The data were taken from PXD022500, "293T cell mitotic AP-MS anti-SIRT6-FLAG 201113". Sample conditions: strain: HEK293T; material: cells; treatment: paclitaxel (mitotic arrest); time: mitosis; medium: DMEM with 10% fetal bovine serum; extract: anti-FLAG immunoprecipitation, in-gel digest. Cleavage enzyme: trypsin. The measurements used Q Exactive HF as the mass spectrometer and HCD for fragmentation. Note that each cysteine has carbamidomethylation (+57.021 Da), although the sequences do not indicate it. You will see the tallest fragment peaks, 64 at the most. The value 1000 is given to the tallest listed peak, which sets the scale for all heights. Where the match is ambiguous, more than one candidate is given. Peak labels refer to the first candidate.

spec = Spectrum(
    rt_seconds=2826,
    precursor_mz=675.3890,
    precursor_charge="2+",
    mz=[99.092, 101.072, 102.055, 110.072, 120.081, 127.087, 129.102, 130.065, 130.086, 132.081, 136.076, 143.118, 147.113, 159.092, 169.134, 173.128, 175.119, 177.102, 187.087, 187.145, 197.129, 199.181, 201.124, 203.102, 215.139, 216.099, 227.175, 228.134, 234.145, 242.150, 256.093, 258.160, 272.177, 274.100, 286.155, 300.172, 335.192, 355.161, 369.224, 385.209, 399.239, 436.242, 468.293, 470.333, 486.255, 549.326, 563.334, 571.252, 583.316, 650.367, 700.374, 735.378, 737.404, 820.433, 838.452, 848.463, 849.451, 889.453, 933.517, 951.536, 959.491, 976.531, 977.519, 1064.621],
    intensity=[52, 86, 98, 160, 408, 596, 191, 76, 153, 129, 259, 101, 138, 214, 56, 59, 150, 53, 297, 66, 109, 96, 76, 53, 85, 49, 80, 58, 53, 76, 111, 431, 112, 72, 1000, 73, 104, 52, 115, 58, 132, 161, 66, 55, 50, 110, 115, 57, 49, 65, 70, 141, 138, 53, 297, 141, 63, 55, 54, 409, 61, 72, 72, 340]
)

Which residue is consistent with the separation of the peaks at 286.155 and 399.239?
It works out to 113.084, which fits leucine or isoleucine (L/I) (residue mass 113.084).

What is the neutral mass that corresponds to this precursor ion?
From (m/z − 1.00728) × 2 we get 1348.763 Da.

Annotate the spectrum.
147.113: y1 +K | 234.145: y2 +S | 335.192: y3 +T | 436.242: y4 +T | 549.326: y5 +L | 650.367: y6 +T | 737.404: y7 +S | 838.452: y8 +T | 951.536: y9 +L | 1064.621: y10 +I | 286.155: b2 +VW | 399.239: b3 +I | 129.102: y1-H2O | 130.086: y1-NH3 | 933.517: y9-H2O | 258.160: a2 | 187.145: int(LT-CO) | 197.129: int(LT-H2O) | 199.181: int(IL-CO) | 203.102: int(TT) | 215.139: int(LT) | 227.175: int(IL) | 272.177: int(WI-CO) | 300.172: int(WI) | 159.092: W immonium

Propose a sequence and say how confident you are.
VWILTSTLTTSK
Posterior probability: 99%